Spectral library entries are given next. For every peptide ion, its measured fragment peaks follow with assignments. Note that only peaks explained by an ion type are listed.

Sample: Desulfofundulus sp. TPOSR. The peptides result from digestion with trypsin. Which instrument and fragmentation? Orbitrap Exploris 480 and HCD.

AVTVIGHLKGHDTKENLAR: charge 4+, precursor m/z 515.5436
```
* 1140.586 6.1 <y(10)+>
* 946.501 6.0 <y(8)+>
* 844.967 36.2 <y(15)++>
* 831.471 9.7 <y(7)+>
* 788.424 44.2 <y(14)++>
* 760.419 11.5 <y(13)++ isotope>
* 759.918 9.0 <y(13)++>
* 730.423 8.3 <y(6)+>
* 691.383 21.7 <y(12)++>
* 634.837 13.3 <y(11)++>
* 630.352 76.2 <y(17)+++>
* 602.328 22.8 <y(5)+>
* 596.671 21.0 <y(16)+++>
* 570.797 10.9 <y(10)++>
* 563.647 64.9 <y(15)+++>
* 525.952 25.2 <y(14)+++>
* 473.281 11.0 <y(4)+>
* 416.239 20.7 <y(7)++>
* 314.210 5.8 <internal TVI>
* 308.173 7.6 <internal IGH>
* 272.162 9.5 <b(3)+>
* 258.146 15.2 <internal KE>
* 254.152 5.7 <b(3)-H2O+>
* 213.160 18.7 <internal VI>
* 201.124 30.5 <internal VT>
* 195.088 5.9 <internal GH>
* 185.165 42.8 <internal VI-CO>
* 175.120 12.1 <y(1)+>
* 173.129 47.7 <internal VT-CO>
* 171.113 30.1 <b(2)+>
* 143.118 100.0 <a(2)+>
* 110.072 10.1 <imm(H)>
* 102.055 5.3 <imm(E)>
```
Conf.: 0.99

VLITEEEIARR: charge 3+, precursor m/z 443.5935
```
* 1003.532 2.1 <y(8)+>
* 986.490 3.1 <y(8)-NH3+>
* 885.445 3.6 <y(7)-NH3+>
* 773.420 2.2 <y(6)+>
* 756.405 2.4 <y(6)-NH3+>
* 644.379 2.1 <y(5)+>
* 627.361 1.4 <y(5)-NH3+>
* 615.349 36.5 <y(10)++>
* 606.840 1.6 <y(10)-NH3++>
* 606.348 1.9 <y(10)-H2O++>
* 558.807 100.0 <y(9)++>
* 549.800 5.1 <y(9)-H2O++>
* 515.346 1.7 <y(4)+>
* 502.265 42.5 <y(8)++>
* 493.267 2.2 <y(8)-H2O++>
* 451.740 5.9 <y(7)++>
* 387.220 6.3 <y(6)++>
* 322.699 2.6 <y(5)++>
* 231.098 1.8 <internal TE>
* 215.141 3.3 <internal IT>
* 213.161 11.8 <b(2)+>
* 187.145 2.3 <internal IT-CO>
* 185.166 31.2 <a(2)+>
* 175.120 6.7 <y(1)+>
* 112.088 2.5 <imm(R-NH3)>
* 102.056 2.7 <imm(E)>
```
Conf.: 0.99